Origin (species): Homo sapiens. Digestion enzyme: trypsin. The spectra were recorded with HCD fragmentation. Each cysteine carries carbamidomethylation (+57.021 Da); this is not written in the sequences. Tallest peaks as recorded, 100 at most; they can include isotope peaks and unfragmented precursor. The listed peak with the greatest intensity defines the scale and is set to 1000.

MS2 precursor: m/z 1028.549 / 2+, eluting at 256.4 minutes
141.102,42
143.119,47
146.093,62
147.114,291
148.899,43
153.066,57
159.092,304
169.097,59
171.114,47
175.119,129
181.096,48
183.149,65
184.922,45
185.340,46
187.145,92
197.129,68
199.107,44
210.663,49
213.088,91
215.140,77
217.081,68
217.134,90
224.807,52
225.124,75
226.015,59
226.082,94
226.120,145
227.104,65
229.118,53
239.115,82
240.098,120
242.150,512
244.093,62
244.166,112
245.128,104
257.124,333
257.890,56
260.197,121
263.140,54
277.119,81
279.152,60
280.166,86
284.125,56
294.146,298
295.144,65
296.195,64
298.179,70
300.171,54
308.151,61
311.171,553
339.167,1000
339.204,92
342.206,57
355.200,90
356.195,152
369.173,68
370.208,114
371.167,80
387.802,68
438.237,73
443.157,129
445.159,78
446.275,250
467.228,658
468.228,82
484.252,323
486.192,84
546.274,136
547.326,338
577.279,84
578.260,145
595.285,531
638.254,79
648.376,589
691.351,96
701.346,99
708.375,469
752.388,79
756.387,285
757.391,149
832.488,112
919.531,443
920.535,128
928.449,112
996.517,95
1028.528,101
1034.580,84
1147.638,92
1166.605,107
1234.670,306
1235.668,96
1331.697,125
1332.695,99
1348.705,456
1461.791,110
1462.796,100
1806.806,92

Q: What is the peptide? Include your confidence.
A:
1. (-17.03)-QNLQQLNSDISAITTWLK - 99%

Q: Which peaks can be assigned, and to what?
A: 147.114 y1; 159.092 W immonium; 187.145 internal IT-CO; 197.129 internal IT-H2O; 215.140 internal IT; 226.082 b2; 229.118 internal DI; 242.150 internal LQ; 257.124 internal QQ; 260.197 y2; 300.171 internal WL; 311.171 a3; 339.167 b3; 356.195 internal NLQ; 370.208 internal LQQ; 446.275 y3; 467.228 b4; 468.228 b4 isotope; 484.252 internal NLQQ; 547.326 y4; 577.279 b5-H2O; 578.260 b5-NH3; 595.285 b5; 648.376 y5; 691.351 b6-NH3; 708.375 b6; 832.488 y7; 919.531 y8; 920.535 y8 isotope; 1147.638 y10; 1234.670 y11; 1235.668 y11 isotope; 1331.697 y12-NH3; 1332.695 y12-NH3 isotope; 1348.705 y12; 1461.791 y13; 1462.796 y13 isotope

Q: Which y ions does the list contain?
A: y1, y2, y3, y4, y5, y7, y8, y10, y11, y12 and y13.

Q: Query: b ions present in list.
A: b2, b3, b4, b5 and b6.